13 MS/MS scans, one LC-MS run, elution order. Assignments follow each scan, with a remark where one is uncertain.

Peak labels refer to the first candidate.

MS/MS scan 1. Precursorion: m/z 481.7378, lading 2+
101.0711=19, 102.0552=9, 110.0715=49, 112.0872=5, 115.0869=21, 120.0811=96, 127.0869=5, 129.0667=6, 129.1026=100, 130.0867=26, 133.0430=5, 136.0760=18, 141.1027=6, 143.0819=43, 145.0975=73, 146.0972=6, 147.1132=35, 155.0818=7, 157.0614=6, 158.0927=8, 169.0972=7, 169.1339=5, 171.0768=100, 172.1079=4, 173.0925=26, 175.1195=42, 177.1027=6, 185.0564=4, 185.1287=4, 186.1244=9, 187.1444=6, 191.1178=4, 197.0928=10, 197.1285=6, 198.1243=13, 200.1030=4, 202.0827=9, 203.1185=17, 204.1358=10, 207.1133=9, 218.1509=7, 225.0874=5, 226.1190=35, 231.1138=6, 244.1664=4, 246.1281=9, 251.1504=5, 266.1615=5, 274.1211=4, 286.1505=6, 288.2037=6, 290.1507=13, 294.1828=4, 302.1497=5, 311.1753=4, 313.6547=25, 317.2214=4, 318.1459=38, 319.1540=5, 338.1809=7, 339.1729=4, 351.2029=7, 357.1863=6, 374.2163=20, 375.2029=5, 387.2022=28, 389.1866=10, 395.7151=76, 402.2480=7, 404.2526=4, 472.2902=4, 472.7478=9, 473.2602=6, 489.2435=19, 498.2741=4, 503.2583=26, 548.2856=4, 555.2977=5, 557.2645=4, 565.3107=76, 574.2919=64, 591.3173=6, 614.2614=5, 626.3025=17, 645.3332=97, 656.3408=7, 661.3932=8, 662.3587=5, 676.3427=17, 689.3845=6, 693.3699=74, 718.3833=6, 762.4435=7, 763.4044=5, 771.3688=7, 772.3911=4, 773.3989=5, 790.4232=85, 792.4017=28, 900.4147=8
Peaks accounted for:
175.12: y1 +R
374.22: y3 +AQ
503.26: y4 +E
574.29: y5 +A
645.33: y6 +A
792.40: y7 +F
171.08: b2 +[Delta:H(2)C(2)]-SG
318.15: b3 +F
389.19: b4 +A
158.09: y1-NH3
286.15: y2-NH3
357.19: y3-NH3
557.26: y5-NH3
143.08: a2
290.15: a3
101.07: Q immonium
102.06: E immonium
112.09: R-NH3 immonium
120.08: F immonium
Top hit: [Delta:H(2)C(2)]-SGFAAEAQR [highly likely]
Organism: Bombyx mori

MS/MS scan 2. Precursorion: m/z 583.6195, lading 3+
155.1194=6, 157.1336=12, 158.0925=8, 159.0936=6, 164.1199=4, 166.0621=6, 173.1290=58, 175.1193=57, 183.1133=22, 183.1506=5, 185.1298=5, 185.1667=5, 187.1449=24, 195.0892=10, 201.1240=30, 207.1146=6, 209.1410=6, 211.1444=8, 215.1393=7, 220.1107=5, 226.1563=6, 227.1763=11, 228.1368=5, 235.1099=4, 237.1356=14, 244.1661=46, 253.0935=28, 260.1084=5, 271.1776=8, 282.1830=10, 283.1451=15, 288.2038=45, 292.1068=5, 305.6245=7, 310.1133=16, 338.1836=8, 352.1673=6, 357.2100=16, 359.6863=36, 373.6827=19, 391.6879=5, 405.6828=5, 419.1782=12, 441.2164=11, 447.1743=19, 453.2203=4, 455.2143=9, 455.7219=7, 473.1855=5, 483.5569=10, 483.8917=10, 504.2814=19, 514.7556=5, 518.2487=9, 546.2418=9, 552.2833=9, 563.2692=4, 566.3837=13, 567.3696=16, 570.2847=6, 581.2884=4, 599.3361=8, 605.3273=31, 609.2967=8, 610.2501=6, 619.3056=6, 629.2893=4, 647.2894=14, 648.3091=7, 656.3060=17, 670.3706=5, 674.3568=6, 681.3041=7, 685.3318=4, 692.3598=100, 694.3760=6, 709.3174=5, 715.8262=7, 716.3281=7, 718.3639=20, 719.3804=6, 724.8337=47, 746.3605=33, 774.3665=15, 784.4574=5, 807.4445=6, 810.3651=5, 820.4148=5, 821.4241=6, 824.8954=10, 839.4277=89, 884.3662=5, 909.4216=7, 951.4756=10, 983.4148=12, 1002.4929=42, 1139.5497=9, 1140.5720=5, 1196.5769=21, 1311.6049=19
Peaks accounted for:
175.12: y1 +R
288.20: y2 +L
504.28: y4 +SE
605.33: y5 +T
692.36: y6 +S
839.43: y7 +F
1002.49: y8 +Y
1139.55: y9 +H
570.28: y9(2+)
1196.58: y10 +G
1311.60: y11 +D
656.31: y11(2+)
724.83: y12(2+) +H
483.56: y12(3+)
774.37: y13(2+) +V
824.90: y14(2+) +T
201.12: b2 +VT
552.28: b5 +VHD
609.30: b6 +G
746.36: b7 +H
373.68: b7(2+)
909.42: b8 +Y
455.21: b8(2+)
158.09: y1-NH3
271.18: y2-NH3
674.36: y6-H2O
821.42: y7-H2O
647.29: y11-H2O(2+)
715.83: y12-H2O(2+)
716.33: y12-NH3(2+)
183.11: b2-H2O
282.18: b3-H2O
563.27: b10-H2O(2+)
173.13: a2
718.36: a7
195.09: internal GH
207.11: internal FS-CO
209.14: internal VH-CO
235.11: internal FS
237.14: internal VH
253.09: internal HD
310.11: internal HDG
338.18: internal TVH
447.17: internal HDGH
483.89: y12(3+) iso1
Top hit: VTVHDGHYFSTSELR selected as M+1 [almost certain]
Molecular formula: C77H114N22O25

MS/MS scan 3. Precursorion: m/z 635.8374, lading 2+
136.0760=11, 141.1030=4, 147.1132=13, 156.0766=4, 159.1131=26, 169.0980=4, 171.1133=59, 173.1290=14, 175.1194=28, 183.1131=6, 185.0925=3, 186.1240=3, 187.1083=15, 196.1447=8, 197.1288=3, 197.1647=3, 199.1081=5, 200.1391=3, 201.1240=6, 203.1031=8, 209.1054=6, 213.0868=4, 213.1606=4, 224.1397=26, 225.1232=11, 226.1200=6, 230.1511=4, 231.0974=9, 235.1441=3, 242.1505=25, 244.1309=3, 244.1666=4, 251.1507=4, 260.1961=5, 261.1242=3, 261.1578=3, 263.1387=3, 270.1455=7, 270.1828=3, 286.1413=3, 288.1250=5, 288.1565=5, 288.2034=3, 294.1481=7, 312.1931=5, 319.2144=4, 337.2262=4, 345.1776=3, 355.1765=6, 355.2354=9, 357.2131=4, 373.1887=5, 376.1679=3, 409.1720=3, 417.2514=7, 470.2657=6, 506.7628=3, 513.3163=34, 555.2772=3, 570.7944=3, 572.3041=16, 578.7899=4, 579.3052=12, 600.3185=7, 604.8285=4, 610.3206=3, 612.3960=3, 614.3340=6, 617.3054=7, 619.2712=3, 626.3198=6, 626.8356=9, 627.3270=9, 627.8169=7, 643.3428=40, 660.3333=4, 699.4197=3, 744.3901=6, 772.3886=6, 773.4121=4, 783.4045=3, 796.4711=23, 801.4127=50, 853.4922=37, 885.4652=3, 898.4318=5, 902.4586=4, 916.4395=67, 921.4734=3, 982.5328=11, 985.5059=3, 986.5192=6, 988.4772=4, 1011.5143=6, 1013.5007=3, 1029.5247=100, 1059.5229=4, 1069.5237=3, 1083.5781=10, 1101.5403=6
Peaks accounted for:
175.12: y1 +R
417.25: y3 +LE
643.34: y5 +PE
744.39: y6 +T
801.41: y7 +G
916.44: y8 +D
1029.52: y9 +L
242.15: b2 +[Acetyl]-AK
355.24: b3 +L
470.27: b4 +D
626.32: y5-NH3
783.40: y7-H2O
898.43: y8-H2O
1011.51: y9-H2O
570.79: y10-NH3(2+)
224.14: b2-H2O
225.12: b2-NH3
337.23: b3-H2O
610.32: b6-H2O
626.84: prec-H2O(2+)
627.33: prec-NH3(2+)
171.11: internal TP-CO
199.11: internal TP
286.14: internal LDG
357.21: internal KLD
Top hit: [Acetyl]-AKLDGTPELER [more likely than not] or AK[Acetyl]LDGTPELER [less likely]

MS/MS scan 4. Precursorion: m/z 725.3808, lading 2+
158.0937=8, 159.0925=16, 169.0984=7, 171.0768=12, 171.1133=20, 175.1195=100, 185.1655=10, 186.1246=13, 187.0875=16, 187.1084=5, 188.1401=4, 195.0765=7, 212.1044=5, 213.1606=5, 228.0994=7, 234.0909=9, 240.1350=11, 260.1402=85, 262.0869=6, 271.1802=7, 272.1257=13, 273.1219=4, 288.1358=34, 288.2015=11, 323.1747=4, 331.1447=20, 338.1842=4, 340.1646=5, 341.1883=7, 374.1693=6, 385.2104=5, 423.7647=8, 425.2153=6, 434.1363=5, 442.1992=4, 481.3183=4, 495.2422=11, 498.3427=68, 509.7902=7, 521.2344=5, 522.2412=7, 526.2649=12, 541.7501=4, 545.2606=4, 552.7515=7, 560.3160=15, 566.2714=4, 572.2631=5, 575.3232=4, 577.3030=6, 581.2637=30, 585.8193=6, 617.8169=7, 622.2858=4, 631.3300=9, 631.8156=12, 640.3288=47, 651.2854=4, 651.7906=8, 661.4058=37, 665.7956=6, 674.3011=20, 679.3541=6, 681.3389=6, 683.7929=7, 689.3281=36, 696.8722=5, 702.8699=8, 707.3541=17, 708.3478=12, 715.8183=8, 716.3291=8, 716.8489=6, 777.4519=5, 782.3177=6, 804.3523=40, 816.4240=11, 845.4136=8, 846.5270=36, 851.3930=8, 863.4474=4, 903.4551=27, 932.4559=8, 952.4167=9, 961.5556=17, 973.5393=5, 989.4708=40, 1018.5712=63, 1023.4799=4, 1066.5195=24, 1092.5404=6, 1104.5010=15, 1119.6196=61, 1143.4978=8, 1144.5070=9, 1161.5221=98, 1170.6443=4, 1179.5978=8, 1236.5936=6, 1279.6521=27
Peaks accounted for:
175.12: y1 +R
288.20: y2 +L
498.34: y4 +PI
661.41: y5 +Y
846.53: y6 +K[Carbamidomethyl]
423.76: y6(2+)
961.56: y7 +D
1018.57: y8 +G
509.79: y8(2+)
1119.62: y9 +T
560.32: y9(2+)
1279.65: y10 +C[Carbamidomethyl]
640.33: y10(2+)
696.87: y11(2+) +L
171.11: b2 +GL
331.14: b3 +C[Carbamidomethyl]
952.42: b8
158.09: y1-NH3
271.18: y2-NH3
481.32: y4-NH3
631.33: y10-H2O(2+)
631.82: y10-NH3(2+)
434.14: internal C[Carbamidomethyl]TGD
521.23: internal GDK[Carbamidomethyl]Y
Top hit: GLC[Carbamidomethyl]TGDK[Carbamidomethyl]YPILR [more likely than not]

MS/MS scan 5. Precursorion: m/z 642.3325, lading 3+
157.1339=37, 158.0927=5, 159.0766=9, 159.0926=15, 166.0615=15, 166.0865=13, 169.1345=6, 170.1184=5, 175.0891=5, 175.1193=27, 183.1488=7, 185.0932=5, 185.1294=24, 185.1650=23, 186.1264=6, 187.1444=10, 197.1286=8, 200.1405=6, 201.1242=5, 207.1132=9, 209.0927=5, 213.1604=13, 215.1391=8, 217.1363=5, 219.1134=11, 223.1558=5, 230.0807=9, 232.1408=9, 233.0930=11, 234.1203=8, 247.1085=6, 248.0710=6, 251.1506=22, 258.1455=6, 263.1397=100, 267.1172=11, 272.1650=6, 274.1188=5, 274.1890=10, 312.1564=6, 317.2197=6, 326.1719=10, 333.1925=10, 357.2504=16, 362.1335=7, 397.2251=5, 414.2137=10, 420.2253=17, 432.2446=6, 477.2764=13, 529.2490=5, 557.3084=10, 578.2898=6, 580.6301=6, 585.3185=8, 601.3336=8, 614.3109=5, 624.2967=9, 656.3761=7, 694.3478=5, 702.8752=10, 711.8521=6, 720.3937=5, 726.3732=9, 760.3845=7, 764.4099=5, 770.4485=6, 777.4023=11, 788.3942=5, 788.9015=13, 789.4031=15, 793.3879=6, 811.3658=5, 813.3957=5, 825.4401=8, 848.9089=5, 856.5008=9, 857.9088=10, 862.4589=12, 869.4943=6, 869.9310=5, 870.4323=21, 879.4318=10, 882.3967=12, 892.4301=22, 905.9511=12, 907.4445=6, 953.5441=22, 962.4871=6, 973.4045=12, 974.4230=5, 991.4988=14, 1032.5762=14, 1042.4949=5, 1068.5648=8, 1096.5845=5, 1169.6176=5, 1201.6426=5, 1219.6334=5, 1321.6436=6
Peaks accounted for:
333.19: y2 +WK
420.23: y3 +S
1219.63: y10
702.88: y12(2+) +GK
760.38: y13(2+) +D
788.90: y14(2+) +G
870.43: y15(2+) +Y
905.95: y16(2+) +A
185.13: b2 +LA
962.49: b9
157.13: a2
159.09: W immonium
789.40: y14(2+) iso1
Top hit: LAYGDGKEKNSDLISWK selected as M+1 [almost certain]
Molecular formula: C86H134N22O28

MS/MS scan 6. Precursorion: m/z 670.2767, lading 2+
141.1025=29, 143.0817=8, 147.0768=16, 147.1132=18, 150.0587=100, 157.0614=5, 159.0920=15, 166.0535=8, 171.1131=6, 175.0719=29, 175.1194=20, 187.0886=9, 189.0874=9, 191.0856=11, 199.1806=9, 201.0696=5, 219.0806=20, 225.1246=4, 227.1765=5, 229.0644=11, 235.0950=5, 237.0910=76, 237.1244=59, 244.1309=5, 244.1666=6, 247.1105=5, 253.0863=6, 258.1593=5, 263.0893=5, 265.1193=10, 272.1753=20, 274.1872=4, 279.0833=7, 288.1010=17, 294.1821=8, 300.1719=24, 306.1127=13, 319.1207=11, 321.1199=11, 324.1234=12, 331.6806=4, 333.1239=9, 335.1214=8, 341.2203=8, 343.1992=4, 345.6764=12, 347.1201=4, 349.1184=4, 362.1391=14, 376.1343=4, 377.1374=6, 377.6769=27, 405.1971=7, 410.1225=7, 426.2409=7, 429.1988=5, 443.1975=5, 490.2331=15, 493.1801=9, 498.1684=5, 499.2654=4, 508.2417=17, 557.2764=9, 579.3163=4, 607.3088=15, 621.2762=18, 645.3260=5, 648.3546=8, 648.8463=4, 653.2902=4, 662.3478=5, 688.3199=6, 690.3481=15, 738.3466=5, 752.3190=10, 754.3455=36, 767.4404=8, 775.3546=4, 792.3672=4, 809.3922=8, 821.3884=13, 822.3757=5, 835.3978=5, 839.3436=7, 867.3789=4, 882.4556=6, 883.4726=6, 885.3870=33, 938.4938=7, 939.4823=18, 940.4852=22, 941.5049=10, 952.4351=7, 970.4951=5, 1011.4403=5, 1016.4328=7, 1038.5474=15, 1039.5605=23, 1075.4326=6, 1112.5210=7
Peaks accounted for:
150.06: y1 +M
237.09: y2 +S
324.12: y3 +S
1075.43: y9
265.12: b2 +TY
508.24: b4 +KD
607.31: b5 +V
754.35: b6 +M[Oxidation]
377.68: b6(2+)
885.39: b7 +M
443.20: b7(2+)
1016.43: b8 +M
219.08: y2-H2O
306.11: y3-H2O
1011.44: y9-CH4SO
247.11: b2-H2O
490.23: b4-H2O
690.35: b6-CH4SO
821.39: b7-CH4SO
867.38: b7-H2O
952.44: b8-CH4SO
237.12: a2
579.32: a5
343.20: internal KDV
362.14: internal DVM[Oxidation]
410.12: internal M[Oxidation]MM
493.18: internal DVM[Oxidation]M
Top hit: TYKDVM[Oxidation]MMSSM [highly likely] or TYKDVMM[Oxidation]MSSM [less likely]
Molecular formula: C54H90N12O19S4

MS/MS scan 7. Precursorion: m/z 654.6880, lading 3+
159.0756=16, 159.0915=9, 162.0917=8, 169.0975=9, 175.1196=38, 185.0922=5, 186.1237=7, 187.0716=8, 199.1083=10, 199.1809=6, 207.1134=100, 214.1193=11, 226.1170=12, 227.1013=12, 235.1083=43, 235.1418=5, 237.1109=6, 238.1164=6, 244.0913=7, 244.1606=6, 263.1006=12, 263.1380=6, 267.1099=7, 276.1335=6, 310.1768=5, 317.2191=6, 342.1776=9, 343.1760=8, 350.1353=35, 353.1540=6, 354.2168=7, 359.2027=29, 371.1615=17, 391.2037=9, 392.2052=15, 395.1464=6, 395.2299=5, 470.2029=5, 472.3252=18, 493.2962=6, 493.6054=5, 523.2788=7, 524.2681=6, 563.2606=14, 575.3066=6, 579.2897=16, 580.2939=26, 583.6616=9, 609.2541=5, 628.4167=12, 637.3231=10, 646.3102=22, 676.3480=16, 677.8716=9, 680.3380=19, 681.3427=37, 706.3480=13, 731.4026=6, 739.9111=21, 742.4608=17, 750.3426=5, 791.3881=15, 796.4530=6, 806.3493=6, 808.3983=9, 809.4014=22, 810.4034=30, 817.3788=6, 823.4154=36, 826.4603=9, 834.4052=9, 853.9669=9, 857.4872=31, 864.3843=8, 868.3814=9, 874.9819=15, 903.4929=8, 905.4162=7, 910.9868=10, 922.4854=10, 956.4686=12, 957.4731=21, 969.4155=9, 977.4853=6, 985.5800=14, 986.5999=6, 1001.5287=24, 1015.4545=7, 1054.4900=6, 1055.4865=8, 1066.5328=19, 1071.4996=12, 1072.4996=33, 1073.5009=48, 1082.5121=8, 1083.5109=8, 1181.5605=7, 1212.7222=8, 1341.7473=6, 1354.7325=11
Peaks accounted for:
175.12: y1 +R
472.33: y4 +LIA
628.42: y6 +GV
742.46: y7 +N
857.49: y8 +D
985.58: y9 +K
493.30: y9(2+)
1212.72: y11 +NI
1341.75: y12 +E
739.91: y13(2+) +H
796.45: y14(2+) +I
853.97: y15(2+) +D
910.99: y16(2+) +N
371.16: b3 +[Acetyl]-VND
750.34: b6 +IHE
864.38: b7 +N
977.49: b8 +I
731.40: y13-NH3(2+)
238.12: b2-H2O
Top hit: [Acetyl]-VNDIHENIKDNGVLIAR [highly likely]
Molecular formula: C84H140N26O28
Organism: Bombyx mori

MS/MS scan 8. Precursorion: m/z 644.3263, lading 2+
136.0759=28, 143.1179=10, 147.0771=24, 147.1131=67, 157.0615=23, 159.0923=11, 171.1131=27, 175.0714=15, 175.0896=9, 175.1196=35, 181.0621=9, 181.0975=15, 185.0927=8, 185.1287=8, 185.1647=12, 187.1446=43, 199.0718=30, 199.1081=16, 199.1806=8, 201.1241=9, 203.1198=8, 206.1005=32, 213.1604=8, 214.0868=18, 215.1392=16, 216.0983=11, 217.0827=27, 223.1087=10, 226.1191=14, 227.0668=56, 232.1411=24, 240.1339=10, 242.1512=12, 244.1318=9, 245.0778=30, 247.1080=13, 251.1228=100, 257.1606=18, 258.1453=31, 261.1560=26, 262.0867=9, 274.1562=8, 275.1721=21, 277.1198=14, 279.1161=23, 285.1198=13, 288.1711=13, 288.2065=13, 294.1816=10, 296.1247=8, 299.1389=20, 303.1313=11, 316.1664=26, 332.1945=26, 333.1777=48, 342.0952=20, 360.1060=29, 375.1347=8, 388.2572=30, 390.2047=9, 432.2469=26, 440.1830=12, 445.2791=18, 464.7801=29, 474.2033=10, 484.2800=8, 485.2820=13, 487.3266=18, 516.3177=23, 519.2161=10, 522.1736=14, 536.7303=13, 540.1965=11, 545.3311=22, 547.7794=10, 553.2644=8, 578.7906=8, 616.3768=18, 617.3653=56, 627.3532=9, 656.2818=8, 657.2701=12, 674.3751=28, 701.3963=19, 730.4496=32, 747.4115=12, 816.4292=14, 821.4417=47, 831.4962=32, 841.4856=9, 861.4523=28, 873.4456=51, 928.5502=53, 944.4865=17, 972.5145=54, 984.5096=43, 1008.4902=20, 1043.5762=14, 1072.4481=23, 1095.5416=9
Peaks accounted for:
147.11: y1 +K
333.18: y3 +GE
432.25: y4 +V
545.33: y5 +L
674.38: y6 +E
821.44: y7 +F
984.51: y8 +Y
175.07: b2 +SS
303.13: b3 +Q
258.15: y2-H2O
1095.54: y9-NH3
547.78: y9-H2O(2+)
157.06: b2-H2O
285.12: b3-H2O
147.08: a2
390.20: internal FEL
440.18: internal YFE
553.26: internal YFEL
136.08: Y immonium
Top hit: SSQYFELVGEK selected as M+1 [highly likely]
Molecular formula: C58H87N13O20

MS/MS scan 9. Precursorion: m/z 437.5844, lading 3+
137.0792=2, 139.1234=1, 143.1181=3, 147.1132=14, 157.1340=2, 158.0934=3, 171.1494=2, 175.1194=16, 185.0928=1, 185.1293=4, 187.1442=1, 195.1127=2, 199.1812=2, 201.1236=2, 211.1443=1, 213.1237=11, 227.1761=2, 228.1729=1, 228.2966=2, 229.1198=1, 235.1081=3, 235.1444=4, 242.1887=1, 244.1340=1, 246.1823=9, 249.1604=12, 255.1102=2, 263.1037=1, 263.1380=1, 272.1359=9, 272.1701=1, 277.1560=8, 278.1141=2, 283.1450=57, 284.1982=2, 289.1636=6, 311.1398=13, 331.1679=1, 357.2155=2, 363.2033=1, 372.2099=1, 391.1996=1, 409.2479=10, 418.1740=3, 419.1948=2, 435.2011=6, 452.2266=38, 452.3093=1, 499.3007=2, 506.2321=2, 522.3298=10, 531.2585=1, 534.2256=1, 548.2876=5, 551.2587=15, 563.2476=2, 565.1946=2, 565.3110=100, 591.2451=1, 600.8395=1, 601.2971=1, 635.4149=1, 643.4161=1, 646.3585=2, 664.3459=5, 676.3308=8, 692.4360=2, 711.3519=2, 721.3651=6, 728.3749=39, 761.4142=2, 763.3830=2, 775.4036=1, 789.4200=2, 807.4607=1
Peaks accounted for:
147.11: y1 +K
246.18: y2 +V
409.25: y3 +Y
522.33: y4 +L
635.41: y5 +L
692.44: y6 +G
807.46: y7 +N[Deamidated]
242.19: b2 +IK
357.22: b3 +D
676.33: b6 +FN[Deamidated]G
789.42: b7 +L
228.17: y2-H2O
244.13: b4-NH3(2+)
601.30: b5-H2O
Top hit: IKDFN[Deamidated]GLLYVK [highly likely]
Molecular formula: C63H99N13O17
Organism: Bombyx mori

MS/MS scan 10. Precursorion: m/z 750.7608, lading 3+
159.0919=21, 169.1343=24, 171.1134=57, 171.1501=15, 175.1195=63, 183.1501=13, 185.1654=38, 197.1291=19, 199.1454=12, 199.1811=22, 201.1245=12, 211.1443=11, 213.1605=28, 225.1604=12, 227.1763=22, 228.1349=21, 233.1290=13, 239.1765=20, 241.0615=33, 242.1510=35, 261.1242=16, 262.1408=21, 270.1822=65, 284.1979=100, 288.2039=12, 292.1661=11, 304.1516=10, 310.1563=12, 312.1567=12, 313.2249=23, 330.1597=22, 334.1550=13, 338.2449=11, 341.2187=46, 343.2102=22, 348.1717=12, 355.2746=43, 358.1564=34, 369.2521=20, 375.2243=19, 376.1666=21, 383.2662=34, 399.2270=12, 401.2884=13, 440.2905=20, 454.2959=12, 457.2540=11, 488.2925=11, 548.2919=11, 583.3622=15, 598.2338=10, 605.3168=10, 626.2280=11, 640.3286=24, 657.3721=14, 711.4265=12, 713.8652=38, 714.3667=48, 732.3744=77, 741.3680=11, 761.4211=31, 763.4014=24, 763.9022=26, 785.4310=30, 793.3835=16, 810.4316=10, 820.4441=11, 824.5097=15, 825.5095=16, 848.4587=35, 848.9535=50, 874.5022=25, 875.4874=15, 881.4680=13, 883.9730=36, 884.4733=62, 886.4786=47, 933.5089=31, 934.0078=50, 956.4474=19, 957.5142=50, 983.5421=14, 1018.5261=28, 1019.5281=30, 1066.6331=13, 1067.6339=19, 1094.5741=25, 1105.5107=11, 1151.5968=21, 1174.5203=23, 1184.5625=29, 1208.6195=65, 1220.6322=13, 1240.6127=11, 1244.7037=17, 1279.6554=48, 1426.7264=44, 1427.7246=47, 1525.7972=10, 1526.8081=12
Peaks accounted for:
175.12: y1 +R
343.21: y3 +PA
457.25: y4 +N
657.37: y6 +SL
785.43: y8 +GA
886.48: y9 +T
957.51: y10 +A
1094.57: y11 +H
1151.60: y12 +G
1208.62: y13 +G
1279.66: y14 +A
640.33: y14(2+)
1426.73: y15 +F
713.87: y15(2+)
1525.80: y16 +V
763.40: y16(2+)
848.46: y18(2+) +GL
883.97: y19(2+) +A
933.51: y20(2+) +V
171.11: b2 +LG
284.20: b3 +L
383.27: b4 +V
355.27: a4
228.13: internal VAG
242.15: internal AGL
270.18: internal GLV
341.22: internal VAGL
369.25: internal GLVV
714.37: y15(2+) iso1
763.90: y16(2+) iso1
848.95: y18(2+) iso1
884.47: y19(2+) iso1
934.01: y20(2+) iso1
1427.72: y15 iso1
1526.81: y16 iso1
Top hit: LGLVVAGLVFAGGHATGASLNPAR selected as M+2 [almost certain]
Molecular formula: C101H166N30O28
Organism: Bombyx mori

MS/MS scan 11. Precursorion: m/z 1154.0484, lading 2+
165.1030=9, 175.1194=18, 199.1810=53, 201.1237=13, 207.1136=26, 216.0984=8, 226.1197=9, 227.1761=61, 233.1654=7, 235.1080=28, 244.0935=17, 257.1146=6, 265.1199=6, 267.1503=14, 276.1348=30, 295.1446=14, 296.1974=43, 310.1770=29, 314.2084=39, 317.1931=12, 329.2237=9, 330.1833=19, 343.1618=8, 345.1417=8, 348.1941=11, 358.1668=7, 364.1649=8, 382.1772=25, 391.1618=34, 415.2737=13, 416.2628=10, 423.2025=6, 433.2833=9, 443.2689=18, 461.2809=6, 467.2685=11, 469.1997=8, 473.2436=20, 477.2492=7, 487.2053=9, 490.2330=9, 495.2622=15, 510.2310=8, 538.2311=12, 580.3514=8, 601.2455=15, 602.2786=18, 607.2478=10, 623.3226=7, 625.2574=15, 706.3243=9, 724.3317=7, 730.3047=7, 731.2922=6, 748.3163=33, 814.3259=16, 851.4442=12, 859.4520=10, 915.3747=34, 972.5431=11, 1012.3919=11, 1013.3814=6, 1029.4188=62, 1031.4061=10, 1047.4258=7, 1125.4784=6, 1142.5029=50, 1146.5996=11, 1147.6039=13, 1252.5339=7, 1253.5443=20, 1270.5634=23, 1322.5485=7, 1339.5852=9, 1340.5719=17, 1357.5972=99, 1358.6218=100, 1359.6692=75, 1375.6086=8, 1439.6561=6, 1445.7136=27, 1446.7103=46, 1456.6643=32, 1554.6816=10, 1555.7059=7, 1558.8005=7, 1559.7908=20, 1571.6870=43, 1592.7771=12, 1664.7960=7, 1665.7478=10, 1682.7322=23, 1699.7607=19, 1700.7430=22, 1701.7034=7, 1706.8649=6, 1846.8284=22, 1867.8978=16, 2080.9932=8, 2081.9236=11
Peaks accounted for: -
Top hit: no confident match

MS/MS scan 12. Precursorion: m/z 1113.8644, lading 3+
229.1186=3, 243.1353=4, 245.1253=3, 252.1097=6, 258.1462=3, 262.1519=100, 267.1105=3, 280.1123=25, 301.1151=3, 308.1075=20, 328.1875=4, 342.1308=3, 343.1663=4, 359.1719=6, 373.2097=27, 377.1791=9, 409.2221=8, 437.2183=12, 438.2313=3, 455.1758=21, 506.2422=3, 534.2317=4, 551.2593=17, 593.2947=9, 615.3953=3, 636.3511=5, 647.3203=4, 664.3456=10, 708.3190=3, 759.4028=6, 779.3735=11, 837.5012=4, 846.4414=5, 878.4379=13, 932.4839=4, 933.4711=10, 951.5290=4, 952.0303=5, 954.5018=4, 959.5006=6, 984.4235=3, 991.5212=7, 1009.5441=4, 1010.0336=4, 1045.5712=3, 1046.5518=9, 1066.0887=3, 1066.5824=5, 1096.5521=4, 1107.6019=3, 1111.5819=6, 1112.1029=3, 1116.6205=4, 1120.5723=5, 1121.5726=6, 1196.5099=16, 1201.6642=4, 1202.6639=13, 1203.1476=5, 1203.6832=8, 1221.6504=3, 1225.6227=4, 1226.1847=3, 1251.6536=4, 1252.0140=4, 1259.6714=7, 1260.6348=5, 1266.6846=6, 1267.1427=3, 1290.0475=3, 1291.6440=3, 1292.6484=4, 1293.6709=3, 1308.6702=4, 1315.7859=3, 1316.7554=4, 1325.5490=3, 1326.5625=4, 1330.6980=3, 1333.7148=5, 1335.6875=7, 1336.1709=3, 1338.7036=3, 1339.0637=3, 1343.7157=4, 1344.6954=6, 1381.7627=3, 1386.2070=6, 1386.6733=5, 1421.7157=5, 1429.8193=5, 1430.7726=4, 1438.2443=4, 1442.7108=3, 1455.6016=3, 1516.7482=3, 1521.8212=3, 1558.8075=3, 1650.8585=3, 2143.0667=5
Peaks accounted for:
373.21: y3 +PEK
593.29: y5 +GY
708.32: y6 +D
984.42: y8 +EF
1196.51: y10 +PD
1325.55: y11 +E
1291.64: y22(2+)
308.11: b2 +C[Carbamidomethyl]F
455.18: b3 +F
1308.67: b11
258.15: y2-H2O
933.47: b16-H2O(2+)
280.11: a2
342.13: internal EPD
1326.56: y11 iso1
Top hit: C[Carbamidomethyl]FFLTSSLRPVIVESFEEPDEFDGYPEK selected as M+2 [highly likely]
Molecular formula: C153H221N33O49S

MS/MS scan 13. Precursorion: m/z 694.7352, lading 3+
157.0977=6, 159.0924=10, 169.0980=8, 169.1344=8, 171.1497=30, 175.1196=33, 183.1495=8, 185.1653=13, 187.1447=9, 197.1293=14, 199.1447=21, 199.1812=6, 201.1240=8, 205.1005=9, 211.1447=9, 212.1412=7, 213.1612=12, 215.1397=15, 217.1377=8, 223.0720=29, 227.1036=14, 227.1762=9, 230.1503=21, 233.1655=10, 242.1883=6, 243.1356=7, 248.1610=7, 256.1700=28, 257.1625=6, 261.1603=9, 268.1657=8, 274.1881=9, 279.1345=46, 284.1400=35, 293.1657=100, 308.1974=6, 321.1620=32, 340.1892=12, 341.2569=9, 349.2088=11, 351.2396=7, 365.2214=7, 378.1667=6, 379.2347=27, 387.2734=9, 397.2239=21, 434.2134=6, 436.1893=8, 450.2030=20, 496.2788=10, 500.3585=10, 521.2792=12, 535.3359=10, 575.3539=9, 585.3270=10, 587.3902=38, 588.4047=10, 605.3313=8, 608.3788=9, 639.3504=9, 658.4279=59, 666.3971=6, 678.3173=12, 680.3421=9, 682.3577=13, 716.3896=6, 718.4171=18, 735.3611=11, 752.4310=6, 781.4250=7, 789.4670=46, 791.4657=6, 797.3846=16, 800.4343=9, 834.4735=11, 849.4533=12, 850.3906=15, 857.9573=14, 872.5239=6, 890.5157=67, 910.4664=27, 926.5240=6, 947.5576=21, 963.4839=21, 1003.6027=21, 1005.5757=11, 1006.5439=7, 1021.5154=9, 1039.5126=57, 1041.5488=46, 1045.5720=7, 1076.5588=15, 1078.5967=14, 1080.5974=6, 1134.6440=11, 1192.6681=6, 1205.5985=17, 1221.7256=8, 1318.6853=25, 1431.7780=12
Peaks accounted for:
175.12: y1 +R
274.19: y2 +V
387.27: y3 +L
500.36: y4 +L
587.39: y5 +S
658.43: y6 +A
789.47: y7 +M
890.52: y8 +T
1003.60: y9 +L
1134.64: y10 +M
926.52: y17(2+)
230.15: b2 +TK
608.38: b6
834.47: b8 +PE
947.56: b9 +L
1078.60: b10 +M
257.16: y2-NH3
212.14: b2-H2O
308.20: internal PPL
340.19: internal PEL
379.23: internal PPLA
605.33: internal PPLAPE
Top hit: TKPPLAPELMLTMASLLVR selected as M+1 [almost certain]
Molecular formula: C94H165N23O25S2
Organism: Bombyx mori

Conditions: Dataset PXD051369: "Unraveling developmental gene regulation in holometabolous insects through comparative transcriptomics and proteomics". The biological material was derived from Bombyx mori. Recorded for this sample: material: whole animal; time: pupa, day 3 post-pupation; stage: pupa. Proteins were proteolysed with trypsin. Which instrument and fragmentation? Orbitrap Exploris 480 and HCD.